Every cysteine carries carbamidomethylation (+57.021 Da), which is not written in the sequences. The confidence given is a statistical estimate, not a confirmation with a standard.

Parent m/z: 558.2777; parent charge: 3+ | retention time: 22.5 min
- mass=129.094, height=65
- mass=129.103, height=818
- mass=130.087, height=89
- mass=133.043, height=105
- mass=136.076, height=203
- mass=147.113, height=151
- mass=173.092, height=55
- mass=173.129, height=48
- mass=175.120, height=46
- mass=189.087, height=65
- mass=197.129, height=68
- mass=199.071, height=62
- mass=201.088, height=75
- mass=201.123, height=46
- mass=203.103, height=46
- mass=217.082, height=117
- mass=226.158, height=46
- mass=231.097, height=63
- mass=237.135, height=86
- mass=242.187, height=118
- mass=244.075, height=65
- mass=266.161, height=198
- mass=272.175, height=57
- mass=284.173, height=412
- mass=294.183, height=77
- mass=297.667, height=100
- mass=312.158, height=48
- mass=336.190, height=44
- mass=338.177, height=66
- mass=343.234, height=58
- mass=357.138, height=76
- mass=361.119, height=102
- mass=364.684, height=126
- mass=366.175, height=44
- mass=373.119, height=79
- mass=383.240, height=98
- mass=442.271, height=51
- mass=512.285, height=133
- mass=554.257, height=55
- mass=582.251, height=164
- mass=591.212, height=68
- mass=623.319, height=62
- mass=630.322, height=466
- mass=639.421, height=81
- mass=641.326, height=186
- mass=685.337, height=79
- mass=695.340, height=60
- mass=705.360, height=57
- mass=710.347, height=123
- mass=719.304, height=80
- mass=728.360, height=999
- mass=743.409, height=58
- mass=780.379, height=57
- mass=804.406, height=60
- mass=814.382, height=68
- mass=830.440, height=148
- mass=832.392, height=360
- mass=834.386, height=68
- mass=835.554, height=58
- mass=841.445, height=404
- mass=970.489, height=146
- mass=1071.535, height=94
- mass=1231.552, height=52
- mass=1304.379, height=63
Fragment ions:
147.11  y1
284.17  y2
383.24  y3
512.29  y4
641.33  y5
728.36  y6
364.68  y6^2+
841.45  y7
970.49  y8
1071.54  y9
780.38  y13^2+
242.19  b2
442.27  b4
832.39  b7
695.34  b12^2+
129.10  y1-H2O
130.09  y1-NH3
266.16  y2-H2O
623.32  y5-H2O
312.16  y5-H2O^2+
710.35  y6-H2O
685.34  b6-H2O
814.38  b7-H2O
173.09  internal-AE-CO
173.13  internal-IS-CO
189.09  internal-SE-CO
199.07  internal-SE-H2O
201.09  internal-AE
201.12  internal-IS
203.10  internal-TE-CO
217.08  internal-SE
231.10  internal-TE
237.14  internal-VH
361.12  internal-AEC
133.04  imm C(cam)
Sequence: IKAECTEISEEVHK
Reliability: 99%
Modified residues: only the fixed ones
Explained intensity: 69%
Bonds covered: 12 of 13

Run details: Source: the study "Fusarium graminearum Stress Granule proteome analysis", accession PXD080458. This one is from Fusarium graminearum. Conditions of this sample: extract: stress granule-enriched fraction. Proteolysis was carried out with trypsin. Run on Q Exactive.